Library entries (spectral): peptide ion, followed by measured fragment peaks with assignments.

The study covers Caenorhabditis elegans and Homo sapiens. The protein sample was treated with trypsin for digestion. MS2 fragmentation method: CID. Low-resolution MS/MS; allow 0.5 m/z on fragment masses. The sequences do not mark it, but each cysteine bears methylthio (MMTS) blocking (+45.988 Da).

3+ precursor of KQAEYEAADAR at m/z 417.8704
129.0 10 b(2)++
175.1 8 y(1)
242.8 7
246.1 13 y(2)
252.1 26 y(5)++
259.1 26
260.2 12
296.7 10
323.6 6
330.2 6
331.1 6
341.8 6
344.0 7
357.0 8
361.3 75 y(3)
365.3 7
366.4 11
368.4 6
372.1 9
375.1 68 b(6)++
375.8 19
377.0 8
382.2 10
387.9 14
389.2 12
391.5 7
393.2 7
396.0 30
397.1 26
398.1 17
400.0 59
401.5 15
402.2 23
403.1 36
405.8 36
406.5 11
407.3 23
408.3 18
409.0 100
409.8 10
410.6 56 b(7)++
411.8 99 prec-H2O+++
432.4 70 y(4)
437.0 6
446.1 40 b(8)++
446.8 8
457.2 12 b(4)
461.1 6
487.6 18
488.4 11
490.4 8
496.4 69
497.5 7
503.2 63 y(5)
504.2 19 y(5) 13C
533.2 13
535.2 6
561.8 6
573.0 8
620.2 17 b(5)
692.1 7
749.1 22 b(6)
750.2 7 b(6) 13C
820.4 7 b(7)
Estimated confidence: 0.99

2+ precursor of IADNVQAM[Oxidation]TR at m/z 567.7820
185.0 3 b(2)
276.2 4 y(2)
301.1 3
329.1 3
397.2 3 b(4)-NH3
400.1 5
414.0 4
423.0 12 y(3)
437.5 3
458.5 3
468.2 10
475.7 8 y(8)++
488.0 3
494.2 23 y(4)
495.2 5
496.3 15
506.1 4
509.8 4
510.9 4
511.7 3
513.2 21 b(5)
514.2 7 b(5) 13C
516.4 3
518.4 6
521.3 4
523.3 4
524.2 6
526.3 4
527.2 4
528.1 3
531.4 3
532.4 10
535.9 11
537.2 5
538.1 5
541.2 5
542.3 3
545.1 7
546.2 7
547.1 3
547.8 6
549.9 62
551.2 13
552.1 7
553.0 4
553.8 8
554.8 3
555.7 14
557.2 5
559.0 100 prec-H2O++
561.4 7
606.1 3
607.5 5
622.2 47 y(5)
623.3 13
624.2 6
641.2 6 b(6)
712.2 5 b(7)
721.3 7 y(6)
722.3 3 y(6) 13C
835.4 4 y(7)
842.3 3 b(8)-NH3
950.4 16 y(8)
1021.3 4 y(9)
Estimated confidence: 0.99